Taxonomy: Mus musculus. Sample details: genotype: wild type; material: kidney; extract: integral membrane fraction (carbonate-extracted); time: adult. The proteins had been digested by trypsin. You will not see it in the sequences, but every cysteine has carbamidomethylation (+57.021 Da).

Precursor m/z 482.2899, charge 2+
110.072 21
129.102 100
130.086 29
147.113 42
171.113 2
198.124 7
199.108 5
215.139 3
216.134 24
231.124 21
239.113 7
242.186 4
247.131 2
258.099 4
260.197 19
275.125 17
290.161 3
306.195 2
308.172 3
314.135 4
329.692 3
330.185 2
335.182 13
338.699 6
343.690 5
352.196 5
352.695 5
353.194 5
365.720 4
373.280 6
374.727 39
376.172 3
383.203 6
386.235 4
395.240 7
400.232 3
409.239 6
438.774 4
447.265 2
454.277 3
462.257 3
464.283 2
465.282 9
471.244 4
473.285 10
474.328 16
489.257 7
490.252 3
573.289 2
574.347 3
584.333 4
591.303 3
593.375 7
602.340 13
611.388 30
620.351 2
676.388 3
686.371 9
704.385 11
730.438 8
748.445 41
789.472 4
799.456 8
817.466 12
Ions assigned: 147.11 y1+ +K, 260.20 y2+ +L, 373.28 y3+ +L, 474.33 y4+ +T, 611.39 y5+ +H, 306.20 y5++, 748.45 y6+ +H, 374.73 y6++, 438.77 y7++ +K, 216.13 b2+ +SK, 353.19 b3+ +H, 490.25 b4+ +H, 591.30 b5+ +T, 704.39 b6+ +L, 352.70 b6++, 817.47 b7+ +L, 409.24 b7++, 129.10 y1-H2O+, 130.09 y1-NH3+, 242.19 y2-H2O+, 593.38 y5-H2O+, 730.44 y6-H2O+, 365.72 y6-H2O++, 198.12 b2-H2O+, 199.11 b2-NH3+, 335.18 b3-H2O+, 573.29 b5-H2O+, 686.37 b6-H2O+, 343.69 b6-H2O++, 799.46 b7-H2O+, 400.23 b7-H2O++, 462.26 a4+, 676.39 a6+, 789.47 a7+, 473.29 precursor-H2O++, 215.14 internal TL, 239.11 internal HT, 247.13 internal HH-CO, 275.13 internal HH, 352.20 internal HTL, 376.17 internal HHT, 465.28 internal HTLL, 489.26 internal HHTL, 110.07 immonium H
Suggested sequence: SKHHTLLK [high]
Chemical formula: C43H74N14O11; Precursor mass error: -0.9 ppm; Intensity explained: 85%; Observed mass: 962.565 Da